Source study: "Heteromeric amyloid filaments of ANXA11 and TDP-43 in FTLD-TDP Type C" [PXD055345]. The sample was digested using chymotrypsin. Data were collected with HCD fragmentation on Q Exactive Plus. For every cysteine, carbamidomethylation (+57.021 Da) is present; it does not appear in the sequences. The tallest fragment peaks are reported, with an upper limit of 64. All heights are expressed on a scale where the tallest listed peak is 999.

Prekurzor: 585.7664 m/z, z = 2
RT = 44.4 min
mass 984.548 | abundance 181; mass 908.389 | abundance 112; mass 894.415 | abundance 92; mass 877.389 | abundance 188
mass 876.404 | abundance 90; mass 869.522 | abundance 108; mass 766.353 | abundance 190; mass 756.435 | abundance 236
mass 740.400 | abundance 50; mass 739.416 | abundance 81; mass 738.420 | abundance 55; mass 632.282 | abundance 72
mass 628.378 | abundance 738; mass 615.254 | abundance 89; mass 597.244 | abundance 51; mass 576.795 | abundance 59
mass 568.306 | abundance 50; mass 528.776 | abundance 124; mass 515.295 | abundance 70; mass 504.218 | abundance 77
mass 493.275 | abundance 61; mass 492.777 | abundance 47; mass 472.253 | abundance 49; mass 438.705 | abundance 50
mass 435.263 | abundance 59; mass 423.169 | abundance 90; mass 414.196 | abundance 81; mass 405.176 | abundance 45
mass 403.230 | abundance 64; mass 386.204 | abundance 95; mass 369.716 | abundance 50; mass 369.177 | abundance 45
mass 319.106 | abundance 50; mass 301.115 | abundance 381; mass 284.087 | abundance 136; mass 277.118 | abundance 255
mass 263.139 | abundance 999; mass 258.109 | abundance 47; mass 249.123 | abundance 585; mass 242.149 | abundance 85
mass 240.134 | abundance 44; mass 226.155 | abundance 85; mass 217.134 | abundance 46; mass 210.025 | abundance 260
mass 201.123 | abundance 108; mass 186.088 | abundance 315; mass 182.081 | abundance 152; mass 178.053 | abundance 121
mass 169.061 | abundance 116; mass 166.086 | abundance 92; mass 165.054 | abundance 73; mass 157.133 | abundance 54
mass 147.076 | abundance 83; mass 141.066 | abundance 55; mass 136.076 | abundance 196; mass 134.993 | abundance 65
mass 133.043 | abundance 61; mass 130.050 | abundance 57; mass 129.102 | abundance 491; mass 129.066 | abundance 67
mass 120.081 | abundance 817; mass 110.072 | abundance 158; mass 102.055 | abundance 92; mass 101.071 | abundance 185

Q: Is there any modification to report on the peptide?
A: No, none.

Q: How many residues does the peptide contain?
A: The peptide has 10 residues.

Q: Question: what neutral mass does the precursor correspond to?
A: Mass (neutral) 1169.518 Da, computed as (m/z − 1.00728) × 2.

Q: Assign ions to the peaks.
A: 263.139 is y2; 120.081 is immonium F; 249.123 is a2; 277.118 is b2; 766.353 is y7; 877.389 is y8-NH3; 101.071 is immonium Q; 908.389 is b8; 102.055 is immonium E; 166.086 is y1; 894.415 is y8; 876.404 is y8-H2O; 423.169 is y3; 133.043 is immonium C(cam); 438.705 is y8-H2O^2; 319.106 is int. GTC; 405.176 is b3

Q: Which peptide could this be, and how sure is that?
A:
1. FEQGKGTCPF, probability 99%

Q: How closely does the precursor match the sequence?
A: The calculated m/z comes out at 585.7660, for an error of +0.6 ppm.

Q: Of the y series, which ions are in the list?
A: y1, y2, y3, y7 and y8.